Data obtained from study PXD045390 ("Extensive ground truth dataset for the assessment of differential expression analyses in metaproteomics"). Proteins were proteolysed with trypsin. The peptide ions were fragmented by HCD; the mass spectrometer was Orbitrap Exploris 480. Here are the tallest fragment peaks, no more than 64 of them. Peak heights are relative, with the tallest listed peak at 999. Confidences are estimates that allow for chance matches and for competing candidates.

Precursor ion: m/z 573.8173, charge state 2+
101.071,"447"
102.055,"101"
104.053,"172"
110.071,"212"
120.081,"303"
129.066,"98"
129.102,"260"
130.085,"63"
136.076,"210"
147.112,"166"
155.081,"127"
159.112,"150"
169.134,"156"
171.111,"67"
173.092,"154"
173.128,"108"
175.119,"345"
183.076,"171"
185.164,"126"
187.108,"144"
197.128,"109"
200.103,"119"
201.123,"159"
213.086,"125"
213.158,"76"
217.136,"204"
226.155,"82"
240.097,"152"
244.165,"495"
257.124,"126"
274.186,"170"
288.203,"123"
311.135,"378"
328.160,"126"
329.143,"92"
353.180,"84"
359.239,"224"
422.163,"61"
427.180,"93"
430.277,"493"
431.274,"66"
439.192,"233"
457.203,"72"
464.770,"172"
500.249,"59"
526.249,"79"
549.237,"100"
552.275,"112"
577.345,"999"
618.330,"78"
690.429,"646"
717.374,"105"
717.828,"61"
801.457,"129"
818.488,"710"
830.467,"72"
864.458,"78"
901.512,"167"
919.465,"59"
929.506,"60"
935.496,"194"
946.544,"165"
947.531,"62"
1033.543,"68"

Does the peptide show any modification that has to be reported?
Negative.

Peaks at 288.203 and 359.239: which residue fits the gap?
A gap of 71.036 fits alanine (A), residue mass 71.037.

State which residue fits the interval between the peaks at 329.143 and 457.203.
Observed difference: 128.060. Matching residue: glutamine (Q). Residue mass: 128.059.

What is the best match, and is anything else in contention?
#1 EAQQLFAAIR: near certain, 99%

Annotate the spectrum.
[(101.071, "imm. Q"), (102.055, "a1"), (120.081, "imm. F"), (173.092, "a2"), (175.119, "y1"), (183.076, "b2-H2O"), (200.103, "internal-AQ"), (257.124, "internal-QQ"), (288.203, "y2"), (311.135, "b3-H2O"), (328.160, "internal-AQQ"), (329.143, "b3"), (359.239, "y3"), (430.277, "y4"), (439.192, "b4-H2O"), (457.203, "b4"), (552.275, "b5-H2O"), (577.345, "y5"), (690.429, "y6"), (801.457, "y7-NH3"), (818.488, "y7"), (946.544, "y8")]

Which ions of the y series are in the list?
y1, y2, y3, y4, y5, y6, y7 and y8.

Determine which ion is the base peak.
Peak m/z 577.345 -> y5: the last 5 residues (FAAIR), charge 1+.

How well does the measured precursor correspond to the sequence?
+0.6 ppm, based on a calculated m/z of 573.8169.